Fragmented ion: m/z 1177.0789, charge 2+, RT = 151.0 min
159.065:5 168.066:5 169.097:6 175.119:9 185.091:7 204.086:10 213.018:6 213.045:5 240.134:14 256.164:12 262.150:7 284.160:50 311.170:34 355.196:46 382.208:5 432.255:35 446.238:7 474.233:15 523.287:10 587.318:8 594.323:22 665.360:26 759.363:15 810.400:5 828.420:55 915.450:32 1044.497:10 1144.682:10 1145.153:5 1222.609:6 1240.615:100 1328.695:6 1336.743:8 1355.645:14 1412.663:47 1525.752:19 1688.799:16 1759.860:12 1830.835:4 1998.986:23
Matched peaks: 175.119 y1, 262.150 y2, 432.255 y4, 915.450 y9, 1044.497 y10, 1240.615 y12, 1355.645 y13, 1412.663 y14, 1688.799 y16, 1759.860 y17, 1998.986 y20, 185.091 b2, 284.160 b3, 355.196 b4, 523.287 b6, 594.323 b7, 665.360 b8, 828.420 b9, 1525.752 b16, 1222.609 y12-H2O, 256.164 a3, 169.097 int AP, 240.134 int APA, 311.170 int APAA, 474.233 int PAAAY, 587.318 int PAAAYL
Candidate peptides: {"(+42.01)-AAVAPAAAYLGDPVESPPSDGISR": "near certain, 99%"}
Modified residues: acetylation on the N-terminus; Intensity explained: 87%; Bonds covered: 16 of 23; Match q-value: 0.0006; Taxon: Chlamydomonas reinhardtii

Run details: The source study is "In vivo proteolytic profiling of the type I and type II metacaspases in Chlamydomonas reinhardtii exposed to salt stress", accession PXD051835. The origin of the sample is Chlamydomonas reinhardtii. Sample conditions: material: cells; extract: N-terminal peptides enriched by strong cation exchange; mix: wild type (light label) and metacaspase mutant (heavy label). Digestion enzyme: trypsin. Acquisition details: instrument Q Exactive HF, fragmentation HCD.